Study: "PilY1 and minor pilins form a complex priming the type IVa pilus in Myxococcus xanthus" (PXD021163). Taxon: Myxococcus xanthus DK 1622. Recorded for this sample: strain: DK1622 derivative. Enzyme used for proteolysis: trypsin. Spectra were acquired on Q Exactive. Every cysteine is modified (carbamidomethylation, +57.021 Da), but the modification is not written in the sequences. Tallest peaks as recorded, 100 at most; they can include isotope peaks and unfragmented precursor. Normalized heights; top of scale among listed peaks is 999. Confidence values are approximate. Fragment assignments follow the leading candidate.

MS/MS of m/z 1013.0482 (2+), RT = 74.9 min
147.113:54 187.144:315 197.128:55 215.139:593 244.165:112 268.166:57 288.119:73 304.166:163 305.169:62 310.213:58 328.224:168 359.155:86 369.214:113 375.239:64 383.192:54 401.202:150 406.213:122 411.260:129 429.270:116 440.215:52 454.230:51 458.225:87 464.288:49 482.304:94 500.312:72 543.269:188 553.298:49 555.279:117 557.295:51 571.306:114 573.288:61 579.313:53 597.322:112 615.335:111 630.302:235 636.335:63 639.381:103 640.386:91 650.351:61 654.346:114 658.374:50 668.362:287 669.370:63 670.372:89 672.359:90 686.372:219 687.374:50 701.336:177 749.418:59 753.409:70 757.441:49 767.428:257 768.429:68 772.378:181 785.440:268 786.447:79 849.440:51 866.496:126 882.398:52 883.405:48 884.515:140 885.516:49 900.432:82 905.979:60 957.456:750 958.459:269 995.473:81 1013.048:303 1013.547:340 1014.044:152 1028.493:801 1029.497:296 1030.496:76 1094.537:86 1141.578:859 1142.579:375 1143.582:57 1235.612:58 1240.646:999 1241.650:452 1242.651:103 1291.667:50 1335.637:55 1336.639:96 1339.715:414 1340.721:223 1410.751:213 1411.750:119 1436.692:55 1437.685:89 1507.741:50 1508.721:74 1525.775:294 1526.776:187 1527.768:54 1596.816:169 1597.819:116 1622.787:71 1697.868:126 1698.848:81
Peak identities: 147.113 y(1) +K | 406.213 y(3) +CV | 543.269 y(4) +H | 630.302 y(5) +S | 701.336 y(6) +A | 772.378 y(7) +A | 900.432 y(8) +Q | 957.456 y(9) +G | 1028.493 y(10) +A | 1141.578 y(11) +I | 1240.646 y(12) +V | 1339.715 y(13) +V | 1410.751 y(14) +A | 1525.775 y(15) +D | 1596.816 y(16) +A | 1697.868 y(17) +T | 849.440 y(17)++ | 905.979 y(18)++ +L | 215.139 b(2) +TL | 328.224 b(3) +L | 429.270 b(4) +T | 500.312 b(5) +A | 615.335 b(6) +D | 686.372 b(7) +A | 785.440 b(8) +V | 884.515 b(9) +V | 197.128 b(2)-H2O | 310.213 b(3)-H2O | 411.260 b(4)-H2O | 597.322 b(6)-H2O | 668.362 b(7)-H2O | 767.428 b(8)-H2O | 866.496 b(9)-H2O | 187.144 a(2) | 658.374 a(7) | 757.441 a(8) | 1013.048 parent++ | 288.119 int TAD | 359.155 int TADA | 401.202 int LTAD | 669.370 b(7)-H2O iso1 | 687.374 b(7) iso1 | 768.429 b(8)-H2O iso1 | 786.447 b(8) iso1 | 885.516 b(9) iso1 | 958.459 y(9) iso1 | 1013.547 parent++ iso1 | 1014.044 parent++ iso2 | 1029.497 y(10) iso1 | 1030.496 y(10) iso2 | 1142.579 y(11) iso1 | 1143.582 y(11) iso2 | 1241.650 y(12) iso1 | 1242.651 y(12) iso2 | 1340.721 y(13) iso1 | 1411.750 y(14) iso1 | 1526.776 y(15) iso1 | 1527.768 y(15) iso2 | 1597.819 y(16) iso1
Putative peptide: TLLTADAVVIAGQAASHCVK
Confidence in the match: very high, 99%
Molecular formula: C87H149N25O28S; Monoisotopic mass: 2024.0725 Da; Precursor error: +4.6 ppm; Intensity explained: 80%; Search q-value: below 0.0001; Protein: Nicotinamidase (MXAN_7189, Q1CWC1); Neutral mass: 2024.082 Da; Order not fixed by the main ion series: T1-L2, C18-V19